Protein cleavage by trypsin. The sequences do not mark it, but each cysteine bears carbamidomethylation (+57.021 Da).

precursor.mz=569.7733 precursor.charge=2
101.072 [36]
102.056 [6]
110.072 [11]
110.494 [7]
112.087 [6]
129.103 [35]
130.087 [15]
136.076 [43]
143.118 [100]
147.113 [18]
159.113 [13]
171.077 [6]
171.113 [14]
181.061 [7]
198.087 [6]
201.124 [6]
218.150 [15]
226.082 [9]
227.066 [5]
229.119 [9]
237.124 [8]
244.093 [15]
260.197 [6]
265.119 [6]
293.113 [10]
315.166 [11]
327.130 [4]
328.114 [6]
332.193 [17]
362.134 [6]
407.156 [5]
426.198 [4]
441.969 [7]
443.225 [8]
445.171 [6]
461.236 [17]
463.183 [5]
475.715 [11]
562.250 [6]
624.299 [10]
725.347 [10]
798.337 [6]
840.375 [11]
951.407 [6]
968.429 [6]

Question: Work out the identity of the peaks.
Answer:
ion	m/z
imm Q	101.072
imm E	102.056
y1-H2O	129.103
y1-NH3	130.087
imm Y	136.076
a2	143.118
y1	147.113
b2	171.113
y2-NH3	201.124
y2	218.150
int. TY-CO	237.124
int. QD	244.093
int. TY	265.119
int. YE	293.113
y3-NH3	315.166
y3	332.193
int. YEN	407.156
y4-H2O	443.225
y4	461.236
y8-H2O²⁺	475.715
y5	624.299
y6	725.347
y7	840.375
y8-NH3	951.407
y8	968.429

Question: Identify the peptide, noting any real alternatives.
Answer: AVQDTYENAK
Certainty: high, 99%